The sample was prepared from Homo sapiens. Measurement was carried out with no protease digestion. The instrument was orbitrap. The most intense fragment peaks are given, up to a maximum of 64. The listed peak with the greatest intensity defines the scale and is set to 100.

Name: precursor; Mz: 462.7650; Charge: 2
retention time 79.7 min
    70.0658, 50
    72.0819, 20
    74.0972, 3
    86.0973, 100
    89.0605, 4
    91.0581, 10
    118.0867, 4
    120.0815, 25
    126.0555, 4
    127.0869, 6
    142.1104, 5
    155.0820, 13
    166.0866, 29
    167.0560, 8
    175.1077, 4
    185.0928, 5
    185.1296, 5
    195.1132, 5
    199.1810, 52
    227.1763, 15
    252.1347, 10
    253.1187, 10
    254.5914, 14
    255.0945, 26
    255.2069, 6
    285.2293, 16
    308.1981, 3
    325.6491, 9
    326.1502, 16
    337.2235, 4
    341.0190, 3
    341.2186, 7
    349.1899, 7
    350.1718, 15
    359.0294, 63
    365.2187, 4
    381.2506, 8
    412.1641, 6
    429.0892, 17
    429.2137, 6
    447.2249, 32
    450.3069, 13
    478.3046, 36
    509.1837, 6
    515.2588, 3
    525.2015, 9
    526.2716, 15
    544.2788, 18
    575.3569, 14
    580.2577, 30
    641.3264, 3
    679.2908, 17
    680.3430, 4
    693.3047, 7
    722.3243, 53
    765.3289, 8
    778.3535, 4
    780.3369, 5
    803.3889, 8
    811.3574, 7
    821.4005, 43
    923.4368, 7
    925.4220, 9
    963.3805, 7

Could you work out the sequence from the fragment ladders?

Precursor record: m/z 462.7650 | charge 2+ | neutral mass 923.515 Da.

y ions, from the C-terminus, starting at water plus a proton (19.018):
y1 166.0866: +147.0688 = F
y2 253.1187: +87.0321 = S
y3 350.1718: +97.0531 = P
y4 447.2249: +97.0531 = P
y5 544.2788: +97.0539 = P
y6 641.3264: +97.0476 = P
Interval from the last y ion to the full peptide (MH+): 283.20 = an open gap

b ladder, read from the N-terminal end, beginning with a proton (1.007):
b2 227.1763: +226.1690 = possibly L/I + L/I
b4 381.2506: +154.0743 = a gap consistent with G + P
b5 478.3046: +97.0540 = P
b6 575.3569: +97.0523 = P
From the final b ion to the full peptide (MH+, water subtracted): 331.16 = an open gap

Given the precursor mass, the b ion at 227.1763 and the y ion at 641.3264 break bonds that are 57.03 apart: G

From these steps alone: <gap 226.1690>GPPPPSF.

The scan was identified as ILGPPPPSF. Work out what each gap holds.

- IL: calculated 226.168, observed 226.1690
Whole peptide: calculated 923.512 Da, measured 923.515.

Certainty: confident, 99%
Fragment assignments: 70.0658 imm. P; 86.0973 imm. L/I; 120.0815 imm. F; 127.0869 GP-CO internal; 155.0820 GP internal; 166.0866 y1; 185.0928 PS internal; 195.1132 PP internal; 199.1810 a2; 227.1763 b2; 252.1347 GPP internal; 253.1187 y2; 349.1899 GPPP internal; 350.1718 y3; 365.2187 LGPP internal; 381.2506 b4; 429.2137 y4-H2O; 447.2249 y4; 450.3069 a5; 478.3046 b5; 526.2716 y5-H2O; 544.2788 y5; 575.3569 b6; 641.3264 y6; 680.3430 y7-H2O